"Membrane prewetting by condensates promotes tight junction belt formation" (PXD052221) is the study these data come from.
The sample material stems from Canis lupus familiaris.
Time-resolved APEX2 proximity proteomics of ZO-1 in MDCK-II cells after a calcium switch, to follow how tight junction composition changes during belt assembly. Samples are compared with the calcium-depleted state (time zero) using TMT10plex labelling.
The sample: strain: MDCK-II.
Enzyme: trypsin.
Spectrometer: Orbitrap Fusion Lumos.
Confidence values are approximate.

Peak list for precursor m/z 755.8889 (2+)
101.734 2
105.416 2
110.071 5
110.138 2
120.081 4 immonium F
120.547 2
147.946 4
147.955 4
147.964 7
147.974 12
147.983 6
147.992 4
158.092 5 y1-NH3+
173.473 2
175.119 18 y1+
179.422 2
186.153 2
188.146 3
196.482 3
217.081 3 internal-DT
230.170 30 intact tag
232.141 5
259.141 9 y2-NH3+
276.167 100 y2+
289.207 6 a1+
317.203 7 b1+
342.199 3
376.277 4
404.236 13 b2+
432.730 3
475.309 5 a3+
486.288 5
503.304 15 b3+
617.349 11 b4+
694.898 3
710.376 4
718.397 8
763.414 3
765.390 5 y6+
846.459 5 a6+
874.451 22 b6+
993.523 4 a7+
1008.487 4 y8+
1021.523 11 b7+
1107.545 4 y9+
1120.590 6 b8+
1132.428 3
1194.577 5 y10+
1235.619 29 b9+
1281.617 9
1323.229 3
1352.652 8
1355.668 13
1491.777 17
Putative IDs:
  [+229.1629]-SSVNEQFVDTR [high]
Formula: C61[13C]4H104N17[15N]O23
Bond coverage: 10 of 10
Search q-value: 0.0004
Protein match: FERM domain containing 4B (FRMD4B, A0A8I3N8S1)
Residues whose order the peaks leave open: none